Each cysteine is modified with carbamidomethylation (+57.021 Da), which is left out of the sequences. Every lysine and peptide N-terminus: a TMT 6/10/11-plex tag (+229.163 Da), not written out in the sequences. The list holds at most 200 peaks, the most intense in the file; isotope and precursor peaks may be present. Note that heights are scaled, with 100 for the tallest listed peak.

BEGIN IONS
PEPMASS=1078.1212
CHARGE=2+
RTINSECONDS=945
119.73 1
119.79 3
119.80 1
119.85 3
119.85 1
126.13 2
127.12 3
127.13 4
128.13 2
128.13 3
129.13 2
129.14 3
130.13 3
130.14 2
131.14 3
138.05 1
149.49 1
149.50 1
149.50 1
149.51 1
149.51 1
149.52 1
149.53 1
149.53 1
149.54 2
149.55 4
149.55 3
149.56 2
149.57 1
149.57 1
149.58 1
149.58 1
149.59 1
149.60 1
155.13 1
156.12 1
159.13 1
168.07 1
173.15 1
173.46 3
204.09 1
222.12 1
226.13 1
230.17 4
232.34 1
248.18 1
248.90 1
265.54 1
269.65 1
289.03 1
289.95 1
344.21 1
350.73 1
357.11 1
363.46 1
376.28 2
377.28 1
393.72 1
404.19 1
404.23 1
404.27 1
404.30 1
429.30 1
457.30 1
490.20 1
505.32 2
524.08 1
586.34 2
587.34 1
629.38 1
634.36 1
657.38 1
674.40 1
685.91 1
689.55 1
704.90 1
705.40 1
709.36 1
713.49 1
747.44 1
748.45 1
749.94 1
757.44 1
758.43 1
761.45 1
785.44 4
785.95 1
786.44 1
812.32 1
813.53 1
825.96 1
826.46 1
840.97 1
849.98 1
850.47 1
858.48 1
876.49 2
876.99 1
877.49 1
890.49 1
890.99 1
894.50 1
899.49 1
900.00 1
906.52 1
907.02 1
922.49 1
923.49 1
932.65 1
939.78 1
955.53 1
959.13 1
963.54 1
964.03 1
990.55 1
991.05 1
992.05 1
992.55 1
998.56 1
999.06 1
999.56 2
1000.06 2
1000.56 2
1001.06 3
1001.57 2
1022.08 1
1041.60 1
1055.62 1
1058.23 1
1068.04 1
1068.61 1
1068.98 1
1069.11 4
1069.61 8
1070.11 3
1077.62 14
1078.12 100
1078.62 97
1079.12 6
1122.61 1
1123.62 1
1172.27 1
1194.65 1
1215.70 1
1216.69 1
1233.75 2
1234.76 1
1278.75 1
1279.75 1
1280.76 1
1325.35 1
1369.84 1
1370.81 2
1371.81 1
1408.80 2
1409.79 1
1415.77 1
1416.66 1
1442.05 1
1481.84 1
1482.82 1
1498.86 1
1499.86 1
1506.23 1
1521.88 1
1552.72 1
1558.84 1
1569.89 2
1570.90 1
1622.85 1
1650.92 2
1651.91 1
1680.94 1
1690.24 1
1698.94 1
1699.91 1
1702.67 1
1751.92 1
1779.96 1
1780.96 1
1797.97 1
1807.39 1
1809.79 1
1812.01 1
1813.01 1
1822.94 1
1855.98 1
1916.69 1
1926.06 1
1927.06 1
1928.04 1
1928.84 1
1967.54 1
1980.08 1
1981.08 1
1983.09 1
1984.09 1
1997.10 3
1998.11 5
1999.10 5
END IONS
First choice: NLEAQHKELEEK
Assignment confidence: high, 99%
Next best: none
Modified residues: only the fixed ones
Theoretical neutral mass: 2154.2253 Da
Cleavages seen: 11 of 11
Protein match: Septin-7 (SEPTIN7, Q16181)
Protein positions: 389-400
Organism: Homo sapiens
Neutral mass: 2154.228 Da
Order not shown by the fragments: none
What each peak is: 126.13 tag reporter, 127.12 tag reporter, 127.13 tag reporter, 128.13 tag reporter, 128.13 tag reporter, 129.13 tag reporter, 129.14 tag reporter, 130.13 tag reporter, 130.14 tag reporter, 131.14 tag reporter, 230.17 whole tag, 344.21 b1, 376.28 y1, 377.28 y1 isotope, 429.30 a2, 457.30 b2, 505.32 y2, 586.34 b3, 587.34 b3 isotope, 629.38 a4, 634.36 y3, 657.38 b4, 685.91 y7^2+, 704.90 b8^2+, 705.40 b8^2+ isotope, 747.44 y4, 748.45 y4 isotope, 749.94 y8^2+, 757.44 a5, 761.45 b9^2+, 785.44 b5, 825.96 b10^2+, 826.46 b10^2+ isotope, 840.97 y10-H2O^2+, 849.98 y10^2+, 850.47 y10^2+ isotope, 858.48 y5-H2O, 876.49 y5, 877.49 y5 isotope, 890.49 b11^2+, 890.99 b11^2+ isotope, 894.50 a6, 906.52 y11^2+, 907.02 y11^2+ isotope, 922.49 b6, 923.49 b6 isotope, 1069.11 parent-H2O^2+, 1069.61 parent-NH3^2+, 1070.11 parent-NH3^2+ isotope, 1078.12 parent^2+, 1078.62 parent^2+ isotope, 1079.12 parent^2+ 2nd isotope, 1233.75 y6, 1234.76 y6 isotope, 1279.75 b7, 1280.76 b7 isotope, 1370.81 y7, 1371.81 y7 isotope, 1408.80 b8, 1409.79 b8 isotope, 1481.84 y8-NH3, 1498.86 y8, 1499.86 y8 isotope, 1521.88 b9, 1569.89 y9, 1570.90 y9 isotope, 1650.92 b10, 1651.91 b10 isotope, 1680.94 y10-H2O, 1698.94 y10, 1779.96 b11, 1780.96 b11 isotope, 1812.01 y11, 1813.01 y11 isotope

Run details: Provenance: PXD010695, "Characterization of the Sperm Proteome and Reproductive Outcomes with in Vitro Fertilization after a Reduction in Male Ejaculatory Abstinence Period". The biological material was derived from Homo sapiens. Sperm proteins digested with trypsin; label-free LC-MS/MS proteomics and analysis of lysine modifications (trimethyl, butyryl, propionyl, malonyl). Conditions of this sample: material: sperm from semen; clinical group: normal. Enzyme used for proteolysis: trypsin. The instrument was Orbitrap Fusion, and the fragmentation method was HCD.